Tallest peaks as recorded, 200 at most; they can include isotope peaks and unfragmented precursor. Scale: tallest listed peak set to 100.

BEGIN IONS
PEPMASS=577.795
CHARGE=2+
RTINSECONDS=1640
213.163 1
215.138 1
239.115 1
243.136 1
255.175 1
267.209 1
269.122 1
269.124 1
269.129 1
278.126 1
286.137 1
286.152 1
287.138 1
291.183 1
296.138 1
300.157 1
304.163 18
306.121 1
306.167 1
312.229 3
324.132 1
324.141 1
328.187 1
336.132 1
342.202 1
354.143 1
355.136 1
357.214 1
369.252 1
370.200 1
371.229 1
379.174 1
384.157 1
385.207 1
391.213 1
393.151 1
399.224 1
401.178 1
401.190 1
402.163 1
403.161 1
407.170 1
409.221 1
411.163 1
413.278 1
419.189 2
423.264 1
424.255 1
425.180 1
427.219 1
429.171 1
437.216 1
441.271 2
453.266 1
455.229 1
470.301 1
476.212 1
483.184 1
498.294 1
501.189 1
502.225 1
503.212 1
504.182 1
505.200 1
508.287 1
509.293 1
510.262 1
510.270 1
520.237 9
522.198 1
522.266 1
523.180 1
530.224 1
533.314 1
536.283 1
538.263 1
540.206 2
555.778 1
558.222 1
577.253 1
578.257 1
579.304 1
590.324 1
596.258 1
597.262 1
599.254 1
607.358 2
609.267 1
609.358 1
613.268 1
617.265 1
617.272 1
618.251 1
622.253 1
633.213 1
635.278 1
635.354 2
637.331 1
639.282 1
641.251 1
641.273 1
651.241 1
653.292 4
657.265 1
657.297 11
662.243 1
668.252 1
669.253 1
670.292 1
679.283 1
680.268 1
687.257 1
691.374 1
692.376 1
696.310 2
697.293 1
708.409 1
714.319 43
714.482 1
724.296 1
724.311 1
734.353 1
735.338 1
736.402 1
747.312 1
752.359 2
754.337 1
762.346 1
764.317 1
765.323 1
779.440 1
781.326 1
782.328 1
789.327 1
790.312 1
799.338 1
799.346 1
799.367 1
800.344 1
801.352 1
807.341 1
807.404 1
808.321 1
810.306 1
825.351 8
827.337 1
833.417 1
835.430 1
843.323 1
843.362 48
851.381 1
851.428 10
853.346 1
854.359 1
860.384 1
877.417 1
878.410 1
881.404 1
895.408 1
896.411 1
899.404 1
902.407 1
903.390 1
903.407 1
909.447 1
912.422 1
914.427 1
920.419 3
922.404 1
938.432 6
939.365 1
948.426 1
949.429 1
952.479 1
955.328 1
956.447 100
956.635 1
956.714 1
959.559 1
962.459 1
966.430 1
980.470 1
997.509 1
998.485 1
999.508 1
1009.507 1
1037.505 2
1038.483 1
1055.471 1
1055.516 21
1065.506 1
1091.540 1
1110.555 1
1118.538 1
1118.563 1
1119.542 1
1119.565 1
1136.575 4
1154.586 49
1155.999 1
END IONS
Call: VVLEGHTDER
Assignment confidence: confident
Runners-up: none close
Calculated monoisotopic mass: 1153.5728 Da
Share of listed intensity explained: 89%
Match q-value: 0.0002
Marked peaks: 304.163 -> y2 | 419.189 -> y3 | 520.237 -> y4 | 657.297 -> y5 | 714.319 -> y6 | 843.362 -> y7 | 956.447 -> y8 | 1055.516 -> y9 | 312.229 -> b3 | 441.271 -> b4 | 498.294 -> b5 | 635.354 -> b6 | 736.402 -> b7 | 851.428 -> b8 | 980.470 -> b9 | 286.152 -> y2-H2O | 401.178 -> y3-H2O | 402.163 -> y3-NH3 | 502.225 -> y4-H2O | 503.212 -> y4-NH3 | 639.282 -> y5-H2O | 696.310 -> y6-H2O | 697.293 -> y6-NH3 | 825.351 -> y7-H2O | 938.432 -> y8-H2O | 1037.505 -> y9-H2O | 1038.483 -> y9-NH3 | 423.264 -> b4-H2O | 833.417 -> b8-H2O | 962.459 -> b9-H2O | 413.278 -> a4 | 470.301 -> a5 | 607.358 -> a6 | 708.409 -> a7 | 952.479 -> a9 | 1154.586 -> precursor | 215.138 -> internal LE-CO | 239.115 -> internal HT | 243.136 -> internal LE | 278.126 -> internal GHT-H2O | 296.138 -> internal GHT | 300.157 -> internal LEG | 306.121 -> internal EGH-H2O | 324.132 -> internal EGH | 336.132 -> internal HTD-H2O | 342.202 -> internal VLE | 354.143 -> internal HTD | 399.224 -> internal VLEG | 411.163 -> internal GHTD | 425.180 -> internal EGHT | 437.216 -> internal LEGH | 483.184 -> internal HTDE

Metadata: Enzyme: trypsin. Acquisition instrument: timsTOF HT.